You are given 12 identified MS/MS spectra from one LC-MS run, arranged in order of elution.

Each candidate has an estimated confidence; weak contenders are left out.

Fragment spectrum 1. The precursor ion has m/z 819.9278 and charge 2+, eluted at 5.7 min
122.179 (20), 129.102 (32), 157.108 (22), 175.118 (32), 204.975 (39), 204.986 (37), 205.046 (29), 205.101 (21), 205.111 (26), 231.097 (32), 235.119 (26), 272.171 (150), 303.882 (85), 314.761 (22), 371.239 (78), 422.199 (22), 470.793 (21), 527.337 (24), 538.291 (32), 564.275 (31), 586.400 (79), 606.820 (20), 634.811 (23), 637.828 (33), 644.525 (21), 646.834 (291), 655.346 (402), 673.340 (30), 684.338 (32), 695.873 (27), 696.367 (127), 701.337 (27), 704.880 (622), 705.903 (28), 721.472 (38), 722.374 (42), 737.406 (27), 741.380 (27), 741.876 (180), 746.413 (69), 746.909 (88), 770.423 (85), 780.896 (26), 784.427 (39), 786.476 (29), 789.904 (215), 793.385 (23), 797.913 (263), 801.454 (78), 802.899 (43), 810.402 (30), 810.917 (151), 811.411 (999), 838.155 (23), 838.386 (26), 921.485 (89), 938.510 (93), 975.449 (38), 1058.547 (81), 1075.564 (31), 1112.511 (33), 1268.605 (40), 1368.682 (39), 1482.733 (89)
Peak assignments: y_1 +R 175.118; y_2 +P 272.171; y_3 +V 371.239; y_4 +R 527.337; y_6 +HH 801.454; y_7 +H 938.510; y_8 +H 1075.564; y_8^2 538.291; y_9^2 +H 606.820; y_10^2 +P 655.346; y_11^2 +V 704.880; b_2 +TE 231.097; b_5 +VPH 564.275; b_6 +H 701.337; b_7 +H 838.386; b_8 +H 975.449; b_9 +H 1112.511; b_10 +R 1268.605; b_10^2 634.811; b_11^2 +V 684.338; y_1-18 157.108; y_6-17 784.427; y_7-17 921.485; y_8-17 1058.547; y_10-17^2 646.834; y_11-17^2 696.367; a_6 673.340; a_7 810.402; p-18^2 810.917; p-17^2 811.411; PH internal 235.119
Call: TEVPHHHHHRVPR (prob. 99%)
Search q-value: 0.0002
Organism: Homo sapiens
Precursor neutral mass: 1637.841 Da
Residues whose order the peaks leave open: T1-E2

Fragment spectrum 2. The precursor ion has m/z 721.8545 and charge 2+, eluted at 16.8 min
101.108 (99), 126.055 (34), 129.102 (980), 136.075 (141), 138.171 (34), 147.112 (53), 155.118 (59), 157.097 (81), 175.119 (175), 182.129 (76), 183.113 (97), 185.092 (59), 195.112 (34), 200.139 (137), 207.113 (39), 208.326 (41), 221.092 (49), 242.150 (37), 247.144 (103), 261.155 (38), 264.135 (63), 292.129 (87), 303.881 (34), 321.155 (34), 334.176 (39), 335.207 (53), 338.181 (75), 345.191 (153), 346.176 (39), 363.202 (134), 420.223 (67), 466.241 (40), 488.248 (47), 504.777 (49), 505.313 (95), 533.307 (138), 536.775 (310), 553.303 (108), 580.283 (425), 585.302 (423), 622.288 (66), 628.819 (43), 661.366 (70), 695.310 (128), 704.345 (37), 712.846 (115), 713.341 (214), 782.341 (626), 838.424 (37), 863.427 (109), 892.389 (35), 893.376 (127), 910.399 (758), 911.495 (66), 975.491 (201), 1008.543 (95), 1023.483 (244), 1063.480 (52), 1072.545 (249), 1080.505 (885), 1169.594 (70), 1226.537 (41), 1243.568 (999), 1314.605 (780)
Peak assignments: y_1 +R 175.119; y_2 +Y 338.181; y_3 +Q 466.241; y_4 +N 580.283; y_5 +D 695.310; y_6 +S 782.341; y_7 +Q 910.399; y_8 +L 1023.483; y_9 +G 1080.505; y_10 +Y 1243.568; y_10^2 622.288; y_11 +A 1314.605; b_2 +KA 200.139; b_3 +Y 363.202; b_4 +G 420.223; b_5 +L 533.307; b_6 +Q 661.366; b_8 +SD 863.427; y_2-17 321.155; y_7-18 892.389; y_7-17 893.376; y_9-17 1063.480; y_10-17 1226.537; b_2-18 182.129; b_2-17 183.113; b_3-18 345.191; b_3-17 346.176; a_1 101.108; a_3 335.207; a_5 505.313; p-18^2 712.846; p-17^2 713.341; YG internal 221.092; LQ internal 242.150; QY-28 internal 264.135; QY internal 292.129; YGL internal 334.176; immonium Y 136.075
Call: KAYGLQSDNQYR (prob. 99%)
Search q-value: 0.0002
Organism: Homo sapiens
Precursor neutral mass: 1441.694 Da
Residues whose order the peaks leave open: none

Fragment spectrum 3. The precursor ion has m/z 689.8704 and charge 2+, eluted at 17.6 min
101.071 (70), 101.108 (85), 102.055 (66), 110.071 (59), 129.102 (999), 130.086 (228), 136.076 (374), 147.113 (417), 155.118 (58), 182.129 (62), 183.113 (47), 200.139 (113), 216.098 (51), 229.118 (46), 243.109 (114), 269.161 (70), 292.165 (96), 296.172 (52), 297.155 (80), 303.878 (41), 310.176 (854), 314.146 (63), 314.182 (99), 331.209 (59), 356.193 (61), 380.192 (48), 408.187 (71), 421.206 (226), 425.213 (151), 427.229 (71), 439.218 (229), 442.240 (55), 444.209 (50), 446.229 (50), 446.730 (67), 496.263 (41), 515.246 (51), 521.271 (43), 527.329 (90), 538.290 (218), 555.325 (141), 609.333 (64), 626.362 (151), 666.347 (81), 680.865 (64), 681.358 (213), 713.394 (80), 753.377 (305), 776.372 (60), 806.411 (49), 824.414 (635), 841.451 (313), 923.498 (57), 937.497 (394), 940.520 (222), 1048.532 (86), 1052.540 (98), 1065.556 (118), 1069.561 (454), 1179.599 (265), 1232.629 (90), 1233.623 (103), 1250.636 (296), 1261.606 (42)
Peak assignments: y_1 +K 147.113; y_2 +Y 310.176; y_3 +E 439.218; y_4 +V 538.290; y_5 +Q 666.347; y_6 +S 753.377; y_7 +A 824.414; y_8 +L 937.497; y_9 +Q 1065.556; y_10 +N 1179.599; y_11 +A 1250.636; b_2 +KA 200.139; b_3 +N 314.182; b_4 +Q 442.240; b_5 +L 555.325; b_6 +A 626.362; b_7 +S 713.394; b_8 +Q 841.451; b_9 +V 940.520; b_10 +E 1069.561; b_11 +Y 1232.629; y_1-18 129.102; y_1-17 130.086; y_2-18 292.165; y_3-18 421.206; y_9-17 1048.532; b_2-18 182.129; b_2-17 183.113; b_3-18 296.172; b_3-17 297.155; b_4-17 425.213; b_6-17 609.333; b_9-17 923.498; b_10-17 1052.540; a_1 101.108; a_5 527.329; p-18^2 680.865; p-17^2 681.358; SQ internal 216.098; VE internal 229.118; NQ internal 243.109; ANQ internal 314.146; NQL internal 356.193; ANQL internal 427.229; SQVE internal 444.209; immonium Q 101.071; immonium E 102.055; immonium Y 136.076; b_11 isotope 1233.623
Call: KANQLASQVEYK (prob. 99%)
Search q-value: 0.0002
Organism: Homo sapiens
Precursor neutral mass: 1377.726 Da
Residues whose order the peaks leave open: none

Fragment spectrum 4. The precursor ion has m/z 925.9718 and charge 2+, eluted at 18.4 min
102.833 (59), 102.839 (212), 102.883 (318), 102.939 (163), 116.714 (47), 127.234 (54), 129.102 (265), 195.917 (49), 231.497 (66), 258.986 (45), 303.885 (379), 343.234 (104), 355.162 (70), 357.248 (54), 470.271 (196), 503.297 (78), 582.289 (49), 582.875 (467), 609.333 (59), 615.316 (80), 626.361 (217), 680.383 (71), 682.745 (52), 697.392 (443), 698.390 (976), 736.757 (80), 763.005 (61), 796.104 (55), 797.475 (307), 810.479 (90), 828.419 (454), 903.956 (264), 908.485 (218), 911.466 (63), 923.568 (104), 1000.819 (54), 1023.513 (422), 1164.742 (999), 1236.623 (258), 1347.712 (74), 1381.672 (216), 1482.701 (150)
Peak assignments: y_4 470.271; y_8 828.419; y_12 1236.623; b_6 615.316; b_9 +PPV 908.485; b_10 +D 1023.513; b_14 1381.672; b_15 +T 1482.701; y_5-17 582.289
Call: TRAAQSPPVDSAAETPPR (prob. 90%)
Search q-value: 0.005
Organism: Homo sapiens
Precursor neutral mass: 1849.929 Da
Residues whose order the peaks leave open: T1-S6, P7-V9, S11-E14, P16-R18

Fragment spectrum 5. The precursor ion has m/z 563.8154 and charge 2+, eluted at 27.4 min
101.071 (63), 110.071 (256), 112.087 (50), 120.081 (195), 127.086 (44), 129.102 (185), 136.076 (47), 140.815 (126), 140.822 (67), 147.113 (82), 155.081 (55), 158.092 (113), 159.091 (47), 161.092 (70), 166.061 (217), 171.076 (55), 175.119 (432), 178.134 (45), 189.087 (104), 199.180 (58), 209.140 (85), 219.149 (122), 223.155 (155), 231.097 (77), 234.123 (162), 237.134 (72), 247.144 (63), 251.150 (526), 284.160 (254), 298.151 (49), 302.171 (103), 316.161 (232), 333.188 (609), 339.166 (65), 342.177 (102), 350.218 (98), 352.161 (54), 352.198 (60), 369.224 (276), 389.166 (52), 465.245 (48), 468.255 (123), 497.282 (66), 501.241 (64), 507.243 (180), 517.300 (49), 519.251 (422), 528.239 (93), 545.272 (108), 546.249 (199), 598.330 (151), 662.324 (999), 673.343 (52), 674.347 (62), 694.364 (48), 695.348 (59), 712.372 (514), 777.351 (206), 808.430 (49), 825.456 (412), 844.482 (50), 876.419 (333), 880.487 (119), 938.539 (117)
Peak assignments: y_1 +R 175.119; y_3 +PP 369.224; y_4 +Q 497.282; y_5 +T 598.330; y_6 +N 712.372; y_7 +L 825.456; y_8 +L 938.539; b_2 +TS 189.087; b_3 +L 302.171; y_1-17 158.092; y_3-17 352.198; y_6-18 694.364; y_6-17 695.348; y_7-17 808.430; b_2-18 171.076; b_3-18 284.160; a_2 161.092; immonium Q 101.071; immonium R-17 112.087
Call: TSLLNTQPPR (prob. 99%)
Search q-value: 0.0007
Organism: Homo sapiens
Precursor neutral mass: 1125.616 Da
Residues whose order the peaks leave open: T1-S2

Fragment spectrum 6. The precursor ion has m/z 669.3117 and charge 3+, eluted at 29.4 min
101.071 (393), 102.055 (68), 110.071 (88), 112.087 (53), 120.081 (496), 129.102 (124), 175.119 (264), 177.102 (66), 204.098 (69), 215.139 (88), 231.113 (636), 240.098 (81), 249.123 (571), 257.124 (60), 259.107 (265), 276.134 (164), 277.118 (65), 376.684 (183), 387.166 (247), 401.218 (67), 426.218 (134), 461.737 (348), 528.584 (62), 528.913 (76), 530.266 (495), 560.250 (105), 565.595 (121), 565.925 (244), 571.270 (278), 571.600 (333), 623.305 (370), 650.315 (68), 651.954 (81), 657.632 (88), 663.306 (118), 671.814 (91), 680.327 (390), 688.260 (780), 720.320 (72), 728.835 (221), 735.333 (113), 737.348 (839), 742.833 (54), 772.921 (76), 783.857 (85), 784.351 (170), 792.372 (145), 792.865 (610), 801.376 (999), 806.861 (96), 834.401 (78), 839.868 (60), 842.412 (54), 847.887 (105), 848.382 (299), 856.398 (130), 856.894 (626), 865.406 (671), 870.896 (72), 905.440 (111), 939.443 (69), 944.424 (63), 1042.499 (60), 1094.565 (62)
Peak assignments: y_1 +R 175.119; y_6^2 376.684; y_7^2 +V 426.218; y_8^2 +A 461.737; y_9^2 +H 530.266; y_10^2 +W 623.305; y_11^2 +N 680.327; y_12^2 +N 737.348; y_13^2 +Q 801.376; y_14^2 +Q 865.406; b_2 +EF 277.118; y_6-17 735.333; y_7-17 834.401; y_8-17 905.440; y_9-17 1042.499; y_11-17^2 671.814; y_12-17^2 728.835; y_13-17^2 792.865; y_14-17^2 856.894; b_2-18 259.107; b_3-18 387.166; a_1 102.055; a_2 249.123; p-18^3 663.306; QQ internal 257.124; FQ internal 276.134; immonium Q 101.071; immonium H 110.071; immonium R-17 112.087; immonium F 120.081
Call: EFQQNNWHAVGC(+57.02)GFRR (prob. 99%)
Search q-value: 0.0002
Organism: Homo sapiens
Precursor neutral mass: 2004.913 Da
Residues whose order the peaks leave open: E1-F2, G11-R15

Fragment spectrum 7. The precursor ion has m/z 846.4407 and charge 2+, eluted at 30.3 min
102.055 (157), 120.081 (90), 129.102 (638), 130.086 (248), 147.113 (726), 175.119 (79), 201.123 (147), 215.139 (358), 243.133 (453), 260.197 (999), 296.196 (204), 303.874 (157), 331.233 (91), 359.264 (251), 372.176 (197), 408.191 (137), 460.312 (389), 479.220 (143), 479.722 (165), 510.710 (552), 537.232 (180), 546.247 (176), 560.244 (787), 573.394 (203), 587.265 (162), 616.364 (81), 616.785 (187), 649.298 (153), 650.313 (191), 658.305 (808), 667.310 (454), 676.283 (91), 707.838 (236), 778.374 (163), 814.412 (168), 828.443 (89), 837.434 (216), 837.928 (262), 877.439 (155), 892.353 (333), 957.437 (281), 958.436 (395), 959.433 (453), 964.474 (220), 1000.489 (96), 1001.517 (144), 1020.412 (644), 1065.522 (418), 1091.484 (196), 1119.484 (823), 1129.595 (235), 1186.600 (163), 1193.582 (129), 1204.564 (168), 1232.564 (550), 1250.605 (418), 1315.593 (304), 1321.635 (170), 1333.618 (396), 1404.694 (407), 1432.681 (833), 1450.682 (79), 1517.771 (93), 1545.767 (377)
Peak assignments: y_1 +K 147.113; y_2 +L 260.197; y_3 +V 359.264; y_4 +T 460.312; y_5 +L 573.394; b_6 676.283; b_8 +SE 892.353; b_9 +Q 1020.412; b_9^2 510.710; b_10 +V 1119.484; b_10^2 560.244; b_11 +L 1232.564; b_11^2 616.785; b_12 +T 1333.618; b_12^2 667.310; b_13 +V 1432.681; b_14 +L 1545.767; y_1-18 129.102; y_1-17 130.086; b_12-18 1315.593; b_12-18^2 658.305; b_13-18^2 707.838; a_10 1091.484; a_11 1204.564; a_13 1404.694; a_14 1517.771; p-18^2 837.434; p-17^2 837.928; TV internal 201.123; LT internal 215.139; immonium E 102.055
Call: SRSQGC(+57.02)SEQVLTVLK (prob. 99%)
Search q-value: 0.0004
Organism: Homo sapiens
Precursor neutral mass: 1690.867 Da
Residues whose order the peaks leave open: S1-C6, S7-E8

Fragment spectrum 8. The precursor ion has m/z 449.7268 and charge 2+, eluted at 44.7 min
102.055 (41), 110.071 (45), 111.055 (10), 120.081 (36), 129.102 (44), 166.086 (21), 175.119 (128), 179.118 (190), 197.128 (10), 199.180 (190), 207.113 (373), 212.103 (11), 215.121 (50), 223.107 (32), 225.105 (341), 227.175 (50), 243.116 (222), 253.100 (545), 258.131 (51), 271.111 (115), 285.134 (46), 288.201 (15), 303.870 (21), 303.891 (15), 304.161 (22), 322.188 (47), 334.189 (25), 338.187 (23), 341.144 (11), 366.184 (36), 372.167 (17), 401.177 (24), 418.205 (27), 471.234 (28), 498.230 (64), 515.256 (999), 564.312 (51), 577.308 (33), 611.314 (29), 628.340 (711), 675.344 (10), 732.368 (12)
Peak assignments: y_1 +R 175.119; y_4 +DGA 418.205; y_5 +P 515.256; y_5^2 258.131; y_6 +L 628.340; b_2 +(+42.01)-MP 271.111; y_4-17 401.177; y_5-17 498.230; y_6-17 611.314; b_2-18 253.100; b_3-18 366.184; a_2 243.116; PDGA internal 341.144
Call: (+42.01)-MPLPDGAR (prob. 95%)
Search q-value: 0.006
Precursor neutral mass: 897.439 Da
Residues whose order the peaks leave open: M1-P2, D5-A7

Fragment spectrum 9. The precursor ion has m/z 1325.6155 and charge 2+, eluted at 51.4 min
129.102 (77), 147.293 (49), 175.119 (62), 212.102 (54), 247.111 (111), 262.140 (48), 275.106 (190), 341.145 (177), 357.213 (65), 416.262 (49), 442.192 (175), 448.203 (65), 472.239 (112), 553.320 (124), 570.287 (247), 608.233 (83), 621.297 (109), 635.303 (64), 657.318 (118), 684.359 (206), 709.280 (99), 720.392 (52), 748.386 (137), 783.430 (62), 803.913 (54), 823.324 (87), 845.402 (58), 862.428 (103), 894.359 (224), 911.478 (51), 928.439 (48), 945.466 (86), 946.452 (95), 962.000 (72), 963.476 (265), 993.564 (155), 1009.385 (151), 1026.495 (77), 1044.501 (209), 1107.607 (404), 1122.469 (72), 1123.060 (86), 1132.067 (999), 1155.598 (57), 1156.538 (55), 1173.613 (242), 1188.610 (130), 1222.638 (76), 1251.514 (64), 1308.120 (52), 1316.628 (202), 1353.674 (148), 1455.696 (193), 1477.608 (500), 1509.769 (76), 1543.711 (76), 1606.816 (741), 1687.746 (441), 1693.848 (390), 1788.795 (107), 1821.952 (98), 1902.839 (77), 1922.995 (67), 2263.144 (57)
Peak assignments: y_2 +DK 262.140; y_4 +GE 448.203; y_5 +C(+57.02) 608.233; y_6 +T 709.280; y_7 +N 823.324; y_8 +A 894.359; y_9 +D 1009.385; y_10 +I 1122.469; y_11 +E 1251.514; y_13 +PE 1477.608; y_15 +PL 1687.746; y_16 +T 1788.795; y_17 +N 1902.839; b_3 +KLD 357.213; b_4 +D 472.239; b_5 +Y 635.303; b_6 +L 748.386; b_7 +N 862.428; b_8 +T 963.476; b_10 +PL 1173.613; y_1-18 129.102; b_7-17 845.402; b_8-18 945.466; b_8-17 946.452; b_10-18 1155.598; a_6 720.392
Call: KLDDYLNTPLPEEIDANTC(+57.02)GEDK (prob. 99%)
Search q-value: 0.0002
Organism: Homo sapiens
Precursor neutral mass: 2649.216 Da
Residues whose order the peaks leave open: K1-D3, P9-L10, P11-E12, G20-E21, D22-K23

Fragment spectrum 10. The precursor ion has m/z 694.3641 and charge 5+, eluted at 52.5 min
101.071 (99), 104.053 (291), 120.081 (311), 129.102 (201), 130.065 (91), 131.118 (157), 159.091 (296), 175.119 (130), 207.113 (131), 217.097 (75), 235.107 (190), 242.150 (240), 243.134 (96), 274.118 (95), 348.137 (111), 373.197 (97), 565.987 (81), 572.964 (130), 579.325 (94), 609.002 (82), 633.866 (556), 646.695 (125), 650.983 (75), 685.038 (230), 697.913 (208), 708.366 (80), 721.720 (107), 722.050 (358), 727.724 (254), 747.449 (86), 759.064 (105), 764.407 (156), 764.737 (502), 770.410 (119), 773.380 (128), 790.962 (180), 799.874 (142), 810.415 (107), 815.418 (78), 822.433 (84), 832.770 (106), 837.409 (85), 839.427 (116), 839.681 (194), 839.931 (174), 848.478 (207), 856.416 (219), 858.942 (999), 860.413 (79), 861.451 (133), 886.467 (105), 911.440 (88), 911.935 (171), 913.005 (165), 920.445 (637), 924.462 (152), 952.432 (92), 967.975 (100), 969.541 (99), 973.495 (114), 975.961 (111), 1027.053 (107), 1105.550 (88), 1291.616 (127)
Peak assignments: y_1 +R 175.119; y_11^2 633.866; y_12^2 +K 697.913; y_13^2 +V 747.449; y_14^2 +S 790.962; y_15^2 +D 848.478; y_15^3 565.987; y_16^2 +E 913.005; y_16^3 609.002; y_17^2 +L 969.541; y_17^3 646.695; y_18^2 +D 1027.053; y_18^3 685.038; y_19^3 +Q 727.724; y_20^3 +Q 770.410; y_22^3 +SW 861.451; b_8 886.467; b_9 +S 973.495; immonium Q 101.071; immonium F 120.081; immonium W 159.091
Call: LPGDKEFVSWQQDLEDSVKPTQQARPTVIR (prob. 90%)
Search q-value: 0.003
Organism: Homo sapiens
Precursor neutral mass: 3466.784 Da
Residues whose order the peaks leave open: L1-V8, P20-I29

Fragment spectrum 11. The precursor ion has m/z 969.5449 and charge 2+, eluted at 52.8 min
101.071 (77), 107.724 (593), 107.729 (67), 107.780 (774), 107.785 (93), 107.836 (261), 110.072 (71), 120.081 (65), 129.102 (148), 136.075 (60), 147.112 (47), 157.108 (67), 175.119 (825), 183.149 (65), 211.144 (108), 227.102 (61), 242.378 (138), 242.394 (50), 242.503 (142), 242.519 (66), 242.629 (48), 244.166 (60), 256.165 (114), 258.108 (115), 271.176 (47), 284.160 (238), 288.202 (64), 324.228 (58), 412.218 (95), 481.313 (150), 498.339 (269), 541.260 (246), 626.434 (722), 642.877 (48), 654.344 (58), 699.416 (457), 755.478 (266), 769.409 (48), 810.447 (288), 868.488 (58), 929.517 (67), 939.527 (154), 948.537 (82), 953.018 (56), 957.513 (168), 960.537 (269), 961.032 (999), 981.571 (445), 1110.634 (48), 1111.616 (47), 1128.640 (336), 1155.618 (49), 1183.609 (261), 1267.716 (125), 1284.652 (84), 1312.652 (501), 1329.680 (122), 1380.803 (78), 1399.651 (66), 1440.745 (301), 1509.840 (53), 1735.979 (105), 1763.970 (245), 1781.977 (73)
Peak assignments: y_1 +R 175.119; y_2 +L 288.202; y_4 +PL 498.339; y_5 +K 626.434; y_6 +E 755.478; y_8 +PE 981.571; y_9 +F 1128.640; y_10^2 +R 642.877; y_11^2 +L 699.416; b_3 +(+42.01)-AGL 284.160; b_4 +Q 412.218; b_5 +E 541.260; b_6 +L 654.344; b_7 +R 810.447; b_8 +F 957.513; b_10 +PE 1183.609; b_11 +E 1312.652; b_12 +K 1440.745; b_13^2 +P 769.409; b_15 +LL 1763.970; y_1-18 157.108; y_2-17 271.176; y_4-17 481.313; y_9-18 1110.634; y_9-17 1111.616; y_10-17 1267.716; y_11-17 1380.803; y_12-17 1509.840; a_3 256.165; a_8 929.517; a_10 1155.618; a_11 1284.652; a_15 1735.979; p-18^2 960.537; p-17^2 961.032; PL-28 internal 183.149; PL internal 211.144; PE internal 227.102; QE internal 258.108; PLL internal 324.228; immonium Q 101.071; immonium F 120.081
Call: (+42.01)-AGLQELRFPEEKPLLR (prob. 99%)
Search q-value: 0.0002
Precursor neutral mass: 1937.075 Da
Residues whose order the peaks leave open: A1-L3, P9-E10

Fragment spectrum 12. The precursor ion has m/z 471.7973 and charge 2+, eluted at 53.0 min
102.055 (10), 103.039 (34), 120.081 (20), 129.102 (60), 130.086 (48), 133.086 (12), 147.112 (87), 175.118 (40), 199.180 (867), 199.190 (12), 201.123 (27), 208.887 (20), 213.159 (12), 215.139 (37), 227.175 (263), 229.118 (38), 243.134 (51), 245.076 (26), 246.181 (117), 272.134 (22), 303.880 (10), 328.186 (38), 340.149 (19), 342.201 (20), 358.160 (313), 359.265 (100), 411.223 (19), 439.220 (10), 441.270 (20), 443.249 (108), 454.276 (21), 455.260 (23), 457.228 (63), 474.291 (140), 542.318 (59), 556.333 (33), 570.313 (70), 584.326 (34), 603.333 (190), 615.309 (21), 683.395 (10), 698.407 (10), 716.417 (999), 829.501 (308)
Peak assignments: y_1 +K 147.112; y_2 +V 246.181; y_3 +L 359.265; y_4 +D 474.291; y_5 +E 603.333; y_6 +L 716.417; y_7 +L 829.501; b_2 +LL 227.175; b_5 +LED 584.326; y_1-18 129.102; y_1-17 130.086; y_6-18 698.407; a_2 199.180; a_5 556.333; DL-28 internal 201.123; LV internal 213.159; LE-28 internal 215.139; DL internal 229.118; LE internal 243.134; ED internal 245.076; DLV internal 328.186; LED-18 internal 340.149; LED internal 358.160; EDLV internal 457.228; immonium E 102.055
Call: LLLEDLVK (prob. 99%)
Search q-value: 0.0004
Organism: Homo sapiens
Precursor neutral mass: 941.580 Da
Residues whose order the peaks leave open: none

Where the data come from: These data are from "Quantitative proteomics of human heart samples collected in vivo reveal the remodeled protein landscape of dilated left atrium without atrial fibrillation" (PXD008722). Species sampled: Homo sapiens. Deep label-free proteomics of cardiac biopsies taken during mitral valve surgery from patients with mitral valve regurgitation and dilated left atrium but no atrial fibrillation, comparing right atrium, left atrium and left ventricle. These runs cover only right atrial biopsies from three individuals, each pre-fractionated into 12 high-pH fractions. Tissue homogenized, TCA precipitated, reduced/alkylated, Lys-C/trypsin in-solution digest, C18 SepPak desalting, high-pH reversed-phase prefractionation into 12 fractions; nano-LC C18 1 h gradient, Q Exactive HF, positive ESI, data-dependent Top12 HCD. Experimental condition: material: right atrium biopsy; clinical group: mitral valve regurgitation; fraction: 1. The proteins were cleaved with trypsin. Fragmentation = HCD.